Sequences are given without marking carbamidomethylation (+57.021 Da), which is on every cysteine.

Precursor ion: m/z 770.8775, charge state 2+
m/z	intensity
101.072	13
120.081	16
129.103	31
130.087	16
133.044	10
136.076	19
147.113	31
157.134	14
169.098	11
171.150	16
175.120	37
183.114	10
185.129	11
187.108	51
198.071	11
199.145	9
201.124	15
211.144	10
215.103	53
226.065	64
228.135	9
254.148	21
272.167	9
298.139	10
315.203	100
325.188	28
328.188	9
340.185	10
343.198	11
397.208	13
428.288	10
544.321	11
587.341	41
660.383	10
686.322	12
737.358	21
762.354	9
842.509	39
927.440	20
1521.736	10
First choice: DVISAQFENTTTSK
ID confidence: highly likely
Alternatives: none in contention
PTMs: none
Elemental formula: C65H105N17O26
Error: -0.8 ppm
Intensity explained: 31%
Bonds covered: 4 of 13
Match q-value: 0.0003
Source protein: Zinc finger MYM-type protein 4 (ZMYM4, Q5VZL5)
Protein positions: 401-414
Species: Homo sapiens
Measured neutral mass: 1539.740 Da
Order not fixed by the main ion series: D1-V2, S4-Q6, F7-S13
Annotation:
101.072 immonium Q
120.081 immonium F
129.103 y1-H2O
130.087 y1-NH3
147.113 y1
187.108 a2
215.103 b2
328.188 b3
397.208 b4-H2O
762.354 precursor-NH3 2+
927.440 y8

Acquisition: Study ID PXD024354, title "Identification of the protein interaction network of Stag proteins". Sample from Homo sapiens. Sample details: strain: HCT116 RAD21-mAID-mClover OsTIR1; material: chromatin-bound protein immunoprecipitate. Proteolysis: trypsin. Spectra were acquired on Q Exactive. Fragment m/z values are singly charged equivalents where a charge could be assigned, and as recorded otherwise.